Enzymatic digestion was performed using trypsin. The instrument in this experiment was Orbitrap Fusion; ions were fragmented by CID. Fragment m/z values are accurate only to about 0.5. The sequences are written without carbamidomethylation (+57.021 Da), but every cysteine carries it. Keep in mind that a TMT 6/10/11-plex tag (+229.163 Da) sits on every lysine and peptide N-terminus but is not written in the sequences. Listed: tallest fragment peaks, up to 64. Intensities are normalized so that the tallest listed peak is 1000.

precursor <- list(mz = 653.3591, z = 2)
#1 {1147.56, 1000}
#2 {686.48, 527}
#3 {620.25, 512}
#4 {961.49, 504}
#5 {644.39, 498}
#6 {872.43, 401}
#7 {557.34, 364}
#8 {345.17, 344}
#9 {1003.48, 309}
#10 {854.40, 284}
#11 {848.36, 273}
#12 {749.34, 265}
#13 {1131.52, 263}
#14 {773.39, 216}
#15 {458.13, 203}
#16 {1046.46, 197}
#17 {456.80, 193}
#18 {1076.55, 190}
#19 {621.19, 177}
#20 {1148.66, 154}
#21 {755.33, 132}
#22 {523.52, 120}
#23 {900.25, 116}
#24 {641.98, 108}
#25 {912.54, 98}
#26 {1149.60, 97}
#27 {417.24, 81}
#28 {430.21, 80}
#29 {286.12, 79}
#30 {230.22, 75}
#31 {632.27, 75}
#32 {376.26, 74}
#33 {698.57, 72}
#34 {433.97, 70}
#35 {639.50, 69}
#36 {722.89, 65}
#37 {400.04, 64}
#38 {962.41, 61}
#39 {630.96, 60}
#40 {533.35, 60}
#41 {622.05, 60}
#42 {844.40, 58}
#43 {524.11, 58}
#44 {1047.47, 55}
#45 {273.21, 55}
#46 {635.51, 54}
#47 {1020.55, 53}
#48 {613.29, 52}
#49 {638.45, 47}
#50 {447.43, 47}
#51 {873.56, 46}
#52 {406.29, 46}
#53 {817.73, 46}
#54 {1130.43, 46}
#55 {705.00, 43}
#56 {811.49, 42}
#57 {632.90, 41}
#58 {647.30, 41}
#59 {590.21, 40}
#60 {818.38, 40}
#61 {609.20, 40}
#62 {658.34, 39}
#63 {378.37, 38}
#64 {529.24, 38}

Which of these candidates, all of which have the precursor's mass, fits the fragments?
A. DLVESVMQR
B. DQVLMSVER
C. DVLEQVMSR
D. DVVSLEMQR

Candidate A. Count of matched b and y ions: 14 for A, 5 for B, 7 for C and 6 for D.

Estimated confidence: firm, 99%
Peak assignments:
286.12 y2-NH3
345.17 b1
417.24 y3-NH3
430.21 a2
458.13 b2
529.24 a3
533.35 y4
557.34 b3
620.25 y5
621.19 y5 isotope
644.39 parent-H2O^2+
658.34 a4
686.48 b4
749.34 y6
755.33 b5-H2O
773.39 b5
848.36 y7
854.40 b6-H2O
872.43 b6
873.56 b6 isotope
961.49 y8
962.41 y8 isotope
1003.48 b7
1131.52 b8